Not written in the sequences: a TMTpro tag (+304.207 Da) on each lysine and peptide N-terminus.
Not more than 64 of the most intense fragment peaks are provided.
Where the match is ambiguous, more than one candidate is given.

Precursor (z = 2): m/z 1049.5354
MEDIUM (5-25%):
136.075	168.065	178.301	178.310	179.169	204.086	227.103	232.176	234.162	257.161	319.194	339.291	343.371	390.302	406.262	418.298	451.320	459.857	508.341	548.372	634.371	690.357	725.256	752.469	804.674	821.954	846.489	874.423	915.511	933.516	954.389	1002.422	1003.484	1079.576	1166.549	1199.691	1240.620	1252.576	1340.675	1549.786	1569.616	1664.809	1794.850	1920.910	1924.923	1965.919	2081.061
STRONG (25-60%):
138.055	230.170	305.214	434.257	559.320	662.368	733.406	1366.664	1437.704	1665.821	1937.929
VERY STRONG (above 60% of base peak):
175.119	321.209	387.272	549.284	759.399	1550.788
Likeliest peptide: EDIALSYQDAEGDLVR
Confidence: very high, 99%
Other possibilities: none found
Explained intensity: 47% | Cleavages seen: 11 of 15 | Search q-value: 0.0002 | Measured neutral mass: 2097.056 Da | Order taken from the database: Y7-Q8, A10-E11, G12-D13, L14-V15
Identified fragments:
m/z 136.075: Imm-Y
m/z 175.119: y1
m/z 257.161: y2-17
m/z 305.214: cleaved tag
m/z 387.272: y3
m/z 406.262: a1
m/z 434.257: b1
m/z 549.284: b2
m/z 559.320: y5
m/z 634.371: a3
m/z 662.368: b3
m/z 733.406: b4
m/z 759.399: y7
m/z 846.489: b5
m/z 874.423: y8
m/z 915.511: b6-18
m/z 933.516: b6
m/z 1252.576: y11
m/z 1549.786: y14
m/z 1664.809: y15

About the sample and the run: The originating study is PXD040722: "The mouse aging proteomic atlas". Sample organism: Mus musculus. Sample conditions: strain: C57BL/6J; genotype: wild type; mixed in run: ages 6, 15, 24 and 30 months. Proteolysis was carried out with trypsin. Source instrument: Orbitrap Fusion Lumos.